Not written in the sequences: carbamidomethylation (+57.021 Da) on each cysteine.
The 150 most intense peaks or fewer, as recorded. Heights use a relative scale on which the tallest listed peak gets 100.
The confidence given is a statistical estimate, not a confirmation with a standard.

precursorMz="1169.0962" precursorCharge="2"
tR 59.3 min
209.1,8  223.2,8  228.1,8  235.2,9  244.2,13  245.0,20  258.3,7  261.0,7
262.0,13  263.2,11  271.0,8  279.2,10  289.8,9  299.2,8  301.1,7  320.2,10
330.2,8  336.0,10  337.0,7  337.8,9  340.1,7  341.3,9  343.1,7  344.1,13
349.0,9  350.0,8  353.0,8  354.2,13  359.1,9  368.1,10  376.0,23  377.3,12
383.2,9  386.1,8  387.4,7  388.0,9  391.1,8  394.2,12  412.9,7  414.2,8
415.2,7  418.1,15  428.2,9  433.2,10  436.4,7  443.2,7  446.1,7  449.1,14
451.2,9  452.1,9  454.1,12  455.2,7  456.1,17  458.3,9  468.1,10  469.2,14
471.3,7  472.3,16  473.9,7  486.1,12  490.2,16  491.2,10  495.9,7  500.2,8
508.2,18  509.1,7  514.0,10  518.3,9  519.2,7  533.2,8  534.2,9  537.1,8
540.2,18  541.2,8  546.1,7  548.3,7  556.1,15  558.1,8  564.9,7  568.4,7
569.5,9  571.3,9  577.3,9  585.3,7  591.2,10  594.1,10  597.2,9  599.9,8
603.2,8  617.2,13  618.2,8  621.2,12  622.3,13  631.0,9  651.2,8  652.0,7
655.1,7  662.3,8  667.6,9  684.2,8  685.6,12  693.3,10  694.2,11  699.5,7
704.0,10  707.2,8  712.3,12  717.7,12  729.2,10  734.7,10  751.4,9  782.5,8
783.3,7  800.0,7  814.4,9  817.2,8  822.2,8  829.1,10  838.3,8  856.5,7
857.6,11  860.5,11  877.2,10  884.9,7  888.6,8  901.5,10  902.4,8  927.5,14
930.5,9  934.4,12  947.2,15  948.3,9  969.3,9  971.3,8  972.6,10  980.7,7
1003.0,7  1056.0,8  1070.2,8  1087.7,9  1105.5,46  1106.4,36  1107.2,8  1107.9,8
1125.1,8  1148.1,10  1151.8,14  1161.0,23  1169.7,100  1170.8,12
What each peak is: 376.0 y4; 617.2 y6; 860.5 y8; 947.2 y9; 1105.5 y11; 508.2 b5; 621.2 b6; 603.2 b6-H2O; 1161.0 p-NH3++; 509.1 b5 iso1; 948.3 y9 iso1; 1106.4 y11 iso1
Shortlist:
1. GDFMGILNGTIIGTSENQLSAAK | fairly high
Formula: C100H165N27O35S; Calculated mass: 2336.1682 Da; Precursor mass error: +4.1 ppm; Share of listed intensity explained: 14%; Bonds covered: 7 of 22; Source protein: Protein YloV (yloV, O34751); Neutral mass: 2336.178 Da

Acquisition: The sample is from Bacillus subtilis subsp. subtilis NCIB 3610 = ATCC 6051 = DSM 10. Cell pellets lysed in 6 M guanidine HCl with heating, methanol precipitation, reduction/alkylation (TCEP/CAA) in urea, overnight trypsin digestion, Strata-X desalting; peptides analysed by nanoLC-MS/MS on Orbitrap instruments. Conditions of this sample: strain: NCIB 3610; material: pellicle biofilm cells; time: 32 h. The digesting enzyme was trypsin. The technique used to fragment the peptides was HCD. Expect fragment mass errors of up to 0.5 m/z.